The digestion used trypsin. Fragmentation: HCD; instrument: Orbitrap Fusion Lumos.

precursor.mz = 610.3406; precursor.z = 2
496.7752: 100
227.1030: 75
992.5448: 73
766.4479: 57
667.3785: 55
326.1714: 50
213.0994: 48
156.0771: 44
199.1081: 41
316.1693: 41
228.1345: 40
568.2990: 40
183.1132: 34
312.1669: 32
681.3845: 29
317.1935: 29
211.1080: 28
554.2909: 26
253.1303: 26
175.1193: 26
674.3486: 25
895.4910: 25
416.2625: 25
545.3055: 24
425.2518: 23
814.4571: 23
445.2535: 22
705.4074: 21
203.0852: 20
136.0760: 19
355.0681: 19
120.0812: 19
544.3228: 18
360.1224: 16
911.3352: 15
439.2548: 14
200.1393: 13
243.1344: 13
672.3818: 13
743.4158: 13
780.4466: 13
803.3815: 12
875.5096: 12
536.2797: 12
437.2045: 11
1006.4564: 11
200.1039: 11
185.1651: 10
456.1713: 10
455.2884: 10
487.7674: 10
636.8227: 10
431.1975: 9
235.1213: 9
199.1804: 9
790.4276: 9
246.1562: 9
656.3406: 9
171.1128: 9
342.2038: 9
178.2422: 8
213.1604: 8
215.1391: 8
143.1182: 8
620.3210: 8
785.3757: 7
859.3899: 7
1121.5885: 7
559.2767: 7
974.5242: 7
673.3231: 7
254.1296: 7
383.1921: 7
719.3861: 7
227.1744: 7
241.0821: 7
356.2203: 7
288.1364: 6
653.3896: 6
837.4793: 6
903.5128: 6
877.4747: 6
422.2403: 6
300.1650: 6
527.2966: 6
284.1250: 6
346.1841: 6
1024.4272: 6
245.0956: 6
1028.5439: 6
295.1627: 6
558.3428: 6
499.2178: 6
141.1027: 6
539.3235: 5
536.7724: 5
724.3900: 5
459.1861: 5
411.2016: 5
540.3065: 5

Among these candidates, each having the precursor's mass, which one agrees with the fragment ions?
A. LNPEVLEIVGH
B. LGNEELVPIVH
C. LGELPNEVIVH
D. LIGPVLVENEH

The answer is A. Looking at matched b and y ions, we get 11 for A, 2 for B, 2 for C and 2 for D.

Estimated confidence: confident
Peak identities: 496.7752 = y9++ | 992.5448 = y9 | 766.4479 = y7 | 667.3785 = y6 | 326.1714 = internal PEV | 213.0994 = y2 | 156.0771 = y1 | 228.1345 = b2 | 568.2990 = internal PEVLE | 312.1669 = y3 | 681.3845 = internal PEVLEI | 211.1080 = b2-NH3 | 554.2909 = y5 | 895.4910 = y8 | 425.2518 = y4 | 439.2548 = internal PEVL | 200.1393 = a2 | 437.2045 = b4-NH3 | 455.2884 = internal VLEI | 487.7674 = y9-H2O++ | 342.2038 = internal EVL | 974.5242 = y9-H2O | 356.2203 = internal LEI | 877.4747 = y8-H2O